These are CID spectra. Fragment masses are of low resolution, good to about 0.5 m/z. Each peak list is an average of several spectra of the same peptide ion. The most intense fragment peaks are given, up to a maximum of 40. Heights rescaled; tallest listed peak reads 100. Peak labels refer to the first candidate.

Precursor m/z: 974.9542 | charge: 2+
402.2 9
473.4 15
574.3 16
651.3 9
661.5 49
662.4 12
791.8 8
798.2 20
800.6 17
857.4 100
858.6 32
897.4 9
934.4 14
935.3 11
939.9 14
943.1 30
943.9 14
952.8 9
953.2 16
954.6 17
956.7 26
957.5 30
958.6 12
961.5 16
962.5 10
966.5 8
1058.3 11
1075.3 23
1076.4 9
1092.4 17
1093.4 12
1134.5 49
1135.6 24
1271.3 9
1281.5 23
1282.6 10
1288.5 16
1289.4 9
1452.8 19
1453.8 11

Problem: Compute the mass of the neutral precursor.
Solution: Applying (m/z − 1.00728) × 2 yields 1947.894 Da.

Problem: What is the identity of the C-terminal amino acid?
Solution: That is arginine (R).

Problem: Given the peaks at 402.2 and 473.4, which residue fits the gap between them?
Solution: The interval measures 71.2 and matches alanine (A), residue mass 71.0.

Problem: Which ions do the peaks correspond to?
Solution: 402.2 y3 +INR, 473.4 y4 +A, 574.3 y5 +T, 661.5 y6 +S, 857.4 y8 +PV, 1134.5 y10 +YN, 1281.5 y11 +F, 1452.8 y13 +GN, 800.6 y14^2+ +M(+15.99), 1092.4 b8, 1288.5 b10 +PV, 651.3 b5-NH3, 798.2 b6-NH3, 961.5 b7-NH3, 1075.3 b8-NH3, 662.4 y6 isotope, 858.6 y8 isotope, 962.5 b7-NH3 isotope, 1076.4 b8-NH3 isotope, 1093.4 b8 isotope, 1135.6 y10 isotope, 1282.6 y11 isotope, 1289.4 b10 isotope, 1453.8 y13 isotope

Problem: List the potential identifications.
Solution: {"WYM(+15.99)GNFYNPVSTAINR": "high, 99%"}

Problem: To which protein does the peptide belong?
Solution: Dolichyl-diphosphooligosaccharide--protein glycosyltransferase subunit 1 (ost1, Q10176), residues 255 to 270.

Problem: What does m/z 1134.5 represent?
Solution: The peak at m/z 1134.5 is y10: the last 10 residues (YNPVSTAINR), charge 1+.